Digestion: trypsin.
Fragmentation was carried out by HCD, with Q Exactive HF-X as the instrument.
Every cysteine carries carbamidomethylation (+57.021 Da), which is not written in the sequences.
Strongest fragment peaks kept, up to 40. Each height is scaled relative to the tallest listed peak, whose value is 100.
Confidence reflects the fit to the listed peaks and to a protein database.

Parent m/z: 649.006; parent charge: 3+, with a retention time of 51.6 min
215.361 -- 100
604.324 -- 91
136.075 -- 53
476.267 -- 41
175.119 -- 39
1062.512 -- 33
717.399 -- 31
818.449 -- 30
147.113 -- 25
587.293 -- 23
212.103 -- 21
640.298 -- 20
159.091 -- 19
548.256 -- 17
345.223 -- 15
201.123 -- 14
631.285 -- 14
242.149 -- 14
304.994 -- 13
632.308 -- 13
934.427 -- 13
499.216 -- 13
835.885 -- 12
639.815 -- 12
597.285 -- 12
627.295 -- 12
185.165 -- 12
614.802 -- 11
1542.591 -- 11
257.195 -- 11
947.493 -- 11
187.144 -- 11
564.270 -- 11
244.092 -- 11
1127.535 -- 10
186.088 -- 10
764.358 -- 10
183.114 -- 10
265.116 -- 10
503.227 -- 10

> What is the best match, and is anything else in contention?
KKPNWTQDETIQMGIR
ID confidence: 99%

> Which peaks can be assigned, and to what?
159.091 Imm-W, 175.119 y1, 212.103 internal-PN, 242.149 internal-IQ, 244.092 internal-QD, 257.195 b2, 345.223 y3, 476.267 y4, 564.270 b9^2+, 587.293 y5-NH3, 604.324 y5, 614.802 b10^2+, 717.399 y6, 818.449 y7, 835.885 y14-H2O^2+, 947.493 y8, 1062.512 y9, 1127.535 b9